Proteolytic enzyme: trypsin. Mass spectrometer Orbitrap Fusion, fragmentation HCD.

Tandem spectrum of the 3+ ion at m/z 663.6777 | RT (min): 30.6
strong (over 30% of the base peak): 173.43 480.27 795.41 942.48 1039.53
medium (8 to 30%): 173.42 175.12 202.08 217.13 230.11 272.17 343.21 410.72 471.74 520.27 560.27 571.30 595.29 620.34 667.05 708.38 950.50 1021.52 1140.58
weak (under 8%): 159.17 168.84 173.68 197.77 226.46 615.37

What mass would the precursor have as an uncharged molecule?
Taking the proton mass 1.00728 off the m/z and then multiplying by 3 gives 1988.011 Da.

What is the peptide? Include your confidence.
KYQTVTQTPFSLDHAPR (firm, 99%)

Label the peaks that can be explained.
- y(1), 175.12
- y(2), 272.17
- y(3), 343.21
- y(4), 480.27
- y(5), 595.29
- y(6), 708.38
- y(7), 795.41
- y(8), 942.48
- y(8)^2+, 471.74
- y(9), 1039.53
- y(9)^2+, 520.27
- y(10), 1140.58
- b(5), 620.34
- b(8), 950.50
- y(9)-H2O, 1021.52
- QT internal, 230.11
- PFSLD internal, 560.27

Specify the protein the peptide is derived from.
Titin isoform X1 (ttn.2, A0A1S3PNJ9, Salmo salar), residues 30710 to 30726 (shared; other genes: 1).